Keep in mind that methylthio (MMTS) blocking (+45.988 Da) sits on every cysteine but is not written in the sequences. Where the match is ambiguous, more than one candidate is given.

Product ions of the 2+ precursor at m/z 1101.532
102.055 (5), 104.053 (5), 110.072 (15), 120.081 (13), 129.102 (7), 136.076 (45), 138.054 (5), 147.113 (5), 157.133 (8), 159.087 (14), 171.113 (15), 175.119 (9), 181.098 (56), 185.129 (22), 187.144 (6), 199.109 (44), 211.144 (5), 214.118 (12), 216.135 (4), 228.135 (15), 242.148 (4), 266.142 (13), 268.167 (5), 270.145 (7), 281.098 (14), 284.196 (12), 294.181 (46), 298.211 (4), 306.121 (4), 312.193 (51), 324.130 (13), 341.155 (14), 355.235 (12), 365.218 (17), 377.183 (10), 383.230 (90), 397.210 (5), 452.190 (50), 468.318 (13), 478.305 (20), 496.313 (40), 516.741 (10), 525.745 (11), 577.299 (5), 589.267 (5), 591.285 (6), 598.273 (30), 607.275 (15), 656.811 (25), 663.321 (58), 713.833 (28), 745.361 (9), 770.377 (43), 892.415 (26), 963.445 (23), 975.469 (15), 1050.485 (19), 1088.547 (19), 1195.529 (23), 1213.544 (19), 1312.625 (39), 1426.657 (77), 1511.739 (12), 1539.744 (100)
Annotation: y(2) 281.098, y(6) 663.321, b(3) 324.130, b(4) 452.190, b(8) 892.415, b(9) 963.445, b(10) 1050.485, b(10)++ 525.745, b(11) 1213.544, b(11)++ 607.275, b(12) 1312.625, b(12)++ 656.811, b(13) 1426.657, b(13)++ 713.833, b(14) 1539.744, b(14)++ 770.377, b(3)-H2O 306.121, b(7)-H2O 745.361, b(10)-H2O++ 516.741, b(11)-H2O 1195.529, b(11)-H2O++ 598.273, a(14) 1511.739, internal IA-CO 157.133, internal PT-CO 171.113, internal PT-H2O 181.098, internal IA 185.129, internal PT 199.109, internal PL 211.144, internal VN 214.118, internal NI 228.135, internal PLT-H2O 294.181, internal IAL 298.211, internal PLT 312.193, internal YVN 377.183, internal PTIA 383.230, internal PTIAL 496.313, imm. E 102.055, imm. H 110.072, imm. Y 136.076
Possible sequences:
1. ADHQPLTEASYVNIPTIALC (confidence 99%)
Elemental formula: C96H152N24O31S2 | Monoisotopic mass: 2201.0497 Da | Cleavages seen: 10 of 19 | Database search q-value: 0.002 | Measured neutral mass: 2201.049 Da

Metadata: The sample is from Gallus gallus. Sample details: strain: specific-pathogen-free White Leghorn; material: spleen; time: 4 days post-infection. The peptides come from proteins digested with trypsin. These spectra were measured on Q Exactive.